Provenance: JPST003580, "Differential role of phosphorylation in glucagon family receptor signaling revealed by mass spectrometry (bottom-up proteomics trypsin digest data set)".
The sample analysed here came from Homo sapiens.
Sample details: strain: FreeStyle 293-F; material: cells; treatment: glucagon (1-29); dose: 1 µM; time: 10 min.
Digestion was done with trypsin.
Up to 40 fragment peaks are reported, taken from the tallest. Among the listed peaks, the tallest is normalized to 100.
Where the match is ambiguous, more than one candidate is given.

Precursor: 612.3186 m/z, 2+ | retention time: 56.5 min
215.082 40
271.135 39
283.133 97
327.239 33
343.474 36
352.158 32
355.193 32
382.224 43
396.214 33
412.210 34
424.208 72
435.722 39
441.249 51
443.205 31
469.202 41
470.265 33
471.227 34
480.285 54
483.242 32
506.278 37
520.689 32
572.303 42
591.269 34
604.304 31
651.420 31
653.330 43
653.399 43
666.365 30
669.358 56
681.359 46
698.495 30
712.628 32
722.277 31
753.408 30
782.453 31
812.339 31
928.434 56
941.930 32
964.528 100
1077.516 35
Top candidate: C(+57.02)VEEILGYLK
Confidence in the match: 0.90
Formula: C55H90N12O17S
Theoretical neutral mass: 1222.6268 Da
Intensity explained: 12%
Bonds covered: 3 of 9
Protein: Huntingtin (HTT, P42858)
Protein positions: 1289-1298
Precursor neutral mass: 1222.623 Da
Order not fixed by the main ion series: C1-V2, E3-L6, G7-L9
Peak labels:
480.285 y4
964.528 y8
1077.516 b9